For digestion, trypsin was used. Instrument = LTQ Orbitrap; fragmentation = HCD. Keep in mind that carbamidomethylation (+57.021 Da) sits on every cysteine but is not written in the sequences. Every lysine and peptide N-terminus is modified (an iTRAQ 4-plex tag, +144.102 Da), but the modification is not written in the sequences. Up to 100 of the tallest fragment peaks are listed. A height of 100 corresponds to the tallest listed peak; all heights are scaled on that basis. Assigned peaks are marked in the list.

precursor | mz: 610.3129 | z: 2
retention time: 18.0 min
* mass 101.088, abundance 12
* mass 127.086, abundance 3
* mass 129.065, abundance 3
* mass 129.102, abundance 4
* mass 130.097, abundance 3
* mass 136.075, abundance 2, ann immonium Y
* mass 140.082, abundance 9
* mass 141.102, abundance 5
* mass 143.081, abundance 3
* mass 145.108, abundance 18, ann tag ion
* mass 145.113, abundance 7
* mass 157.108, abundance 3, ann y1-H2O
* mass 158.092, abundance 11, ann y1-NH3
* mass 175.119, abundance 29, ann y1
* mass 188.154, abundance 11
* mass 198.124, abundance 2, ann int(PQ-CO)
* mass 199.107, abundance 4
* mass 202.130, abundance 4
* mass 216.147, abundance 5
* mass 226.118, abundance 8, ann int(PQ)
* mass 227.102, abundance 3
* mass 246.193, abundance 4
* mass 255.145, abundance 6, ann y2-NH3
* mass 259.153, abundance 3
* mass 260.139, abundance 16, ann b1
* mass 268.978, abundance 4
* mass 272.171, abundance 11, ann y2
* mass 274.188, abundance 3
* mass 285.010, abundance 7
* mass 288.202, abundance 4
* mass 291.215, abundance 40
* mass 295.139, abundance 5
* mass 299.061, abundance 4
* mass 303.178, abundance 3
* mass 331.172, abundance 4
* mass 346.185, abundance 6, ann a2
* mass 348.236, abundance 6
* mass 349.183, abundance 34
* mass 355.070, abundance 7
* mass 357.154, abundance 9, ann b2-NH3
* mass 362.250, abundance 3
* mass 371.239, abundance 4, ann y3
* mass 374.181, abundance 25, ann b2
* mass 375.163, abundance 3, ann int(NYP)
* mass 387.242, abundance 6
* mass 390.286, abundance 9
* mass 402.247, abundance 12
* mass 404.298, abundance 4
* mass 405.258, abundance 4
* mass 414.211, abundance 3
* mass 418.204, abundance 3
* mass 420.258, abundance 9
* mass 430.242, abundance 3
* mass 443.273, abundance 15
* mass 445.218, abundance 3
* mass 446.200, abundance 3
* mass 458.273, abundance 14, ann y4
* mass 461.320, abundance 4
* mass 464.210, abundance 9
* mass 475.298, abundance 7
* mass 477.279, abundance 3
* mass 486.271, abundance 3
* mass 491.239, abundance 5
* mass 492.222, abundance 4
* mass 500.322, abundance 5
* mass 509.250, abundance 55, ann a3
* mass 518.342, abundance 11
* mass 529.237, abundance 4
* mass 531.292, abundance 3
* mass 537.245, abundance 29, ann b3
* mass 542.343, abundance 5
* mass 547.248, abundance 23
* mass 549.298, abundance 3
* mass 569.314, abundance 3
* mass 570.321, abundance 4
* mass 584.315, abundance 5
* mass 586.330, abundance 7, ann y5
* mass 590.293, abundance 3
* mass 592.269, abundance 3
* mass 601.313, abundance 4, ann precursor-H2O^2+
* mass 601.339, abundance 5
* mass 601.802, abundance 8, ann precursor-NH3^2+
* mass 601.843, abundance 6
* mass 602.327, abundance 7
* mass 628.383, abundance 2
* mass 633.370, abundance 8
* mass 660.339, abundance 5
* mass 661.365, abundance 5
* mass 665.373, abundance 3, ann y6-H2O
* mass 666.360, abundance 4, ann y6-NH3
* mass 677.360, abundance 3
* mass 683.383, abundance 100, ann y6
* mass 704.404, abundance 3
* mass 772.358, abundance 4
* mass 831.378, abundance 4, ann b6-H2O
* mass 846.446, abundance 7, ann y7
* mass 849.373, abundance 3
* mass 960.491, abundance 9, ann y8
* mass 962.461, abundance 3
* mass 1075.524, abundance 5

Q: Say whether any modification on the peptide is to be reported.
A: Negative.

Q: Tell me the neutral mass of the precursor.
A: Using (m/z − 1.00728) × 2, the mass is 1218.611 Da.

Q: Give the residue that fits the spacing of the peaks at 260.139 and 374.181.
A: Spacing 114.042 -> asparagine (N), residue mass 114.043.

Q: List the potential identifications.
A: DNYPQSVPR (near certain, 99%)

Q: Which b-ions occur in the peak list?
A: b1, b2 and b3.

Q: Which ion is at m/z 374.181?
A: Ion b2 is the peak at m/z 374.181: the first 2 residues (DN), charge 1+.

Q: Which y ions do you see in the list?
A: y1, y2, y3, y4, y5, y6, y7 and y8.